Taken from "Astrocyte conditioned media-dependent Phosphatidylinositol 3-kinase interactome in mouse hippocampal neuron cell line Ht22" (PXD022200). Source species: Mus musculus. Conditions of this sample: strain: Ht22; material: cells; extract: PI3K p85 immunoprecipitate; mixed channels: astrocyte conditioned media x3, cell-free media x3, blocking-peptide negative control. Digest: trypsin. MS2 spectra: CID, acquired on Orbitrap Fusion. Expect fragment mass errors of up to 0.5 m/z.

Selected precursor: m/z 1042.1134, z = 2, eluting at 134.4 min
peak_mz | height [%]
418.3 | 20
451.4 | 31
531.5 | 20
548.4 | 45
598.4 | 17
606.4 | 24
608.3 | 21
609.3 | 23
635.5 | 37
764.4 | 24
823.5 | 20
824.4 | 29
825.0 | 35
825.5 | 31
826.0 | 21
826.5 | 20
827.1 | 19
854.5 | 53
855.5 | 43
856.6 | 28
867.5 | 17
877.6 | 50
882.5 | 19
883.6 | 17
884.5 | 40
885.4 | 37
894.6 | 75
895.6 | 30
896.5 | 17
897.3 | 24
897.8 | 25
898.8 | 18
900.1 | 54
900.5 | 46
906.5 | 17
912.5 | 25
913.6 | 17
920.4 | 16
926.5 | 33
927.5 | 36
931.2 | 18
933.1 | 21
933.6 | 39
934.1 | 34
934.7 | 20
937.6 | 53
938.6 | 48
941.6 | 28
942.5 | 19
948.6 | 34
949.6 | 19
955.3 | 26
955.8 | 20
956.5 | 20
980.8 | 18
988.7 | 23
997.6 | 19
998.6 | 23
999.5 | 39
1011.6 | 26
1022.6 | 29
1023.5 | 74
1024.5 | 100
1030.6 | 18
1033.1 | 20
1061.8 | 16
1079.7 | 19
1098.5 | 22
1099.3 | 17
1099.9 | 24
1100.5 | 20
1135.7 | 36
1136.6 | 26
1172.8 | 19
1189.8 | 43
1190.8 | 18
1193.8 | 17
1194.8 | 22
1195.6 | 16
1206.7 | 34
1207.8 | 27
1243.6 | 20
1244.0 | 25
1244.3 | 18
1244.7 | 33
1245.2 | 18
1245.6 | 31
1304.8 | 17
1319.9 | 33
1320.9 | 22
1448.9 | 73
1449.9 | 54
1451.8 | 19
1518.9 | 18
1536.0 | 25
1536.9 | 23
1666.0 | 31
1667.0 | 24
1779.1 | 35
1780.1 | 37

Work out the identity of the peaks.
{"418.3": "b(1)", "451.4": "y(1)", "531.5": "b(2)", "548.4": "y(2)", "635.5": "y(3)", "764.4": "y(4)", "877.6": "y(5)", "894.6": "b(5)", "895.6": "b(5) 13C", "948.6": "y(6)", "949.6": "y(6) 13C", "1022.6": "b(6)", "1033.1": "parent-H2O(2+)", "1061.8": "y(7)", "1135.7": "b(7)", "1136.6": "b(7) 13C", "1172.8": "y(8)-NH3", "1189.8": "y(8)", "1190.8": "y(8) 13C", "1206.7": "b(8)", "1207.8": "b(8) 13C", "1304.8": "y(9)", "1319.9": "b(9)", "1320.9": "b(9) 13C", "1448.9": "b(10)", "1449.9": "b(10) 13C", "1451.8": "y(10)", "1518.9": "b(11)-NH3", "1536.0": "b(11)", "1536.9": "b(11) 13C", "1666.0": "y(12)", "1667.0": "y(12) 13C"}

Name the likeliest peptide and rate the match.
[+304.2054]-ILTFDQLALESPK[+304.2054]
How sure: 0.99

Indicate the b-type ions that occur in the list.
b1, b2, b5, b6, b7, b8, b9, b10 and b11.

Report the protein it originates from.
Large ribosomal subunit protein eL18 (Rpl18, P35980), residues 120 to 132.

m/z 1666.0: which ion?
m/z 1666.0 is assigned as y(12), that is, the last 12 residues (LTFDQLALESPK), charge 1+.

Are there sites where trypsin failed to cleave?
Missed sites: 0.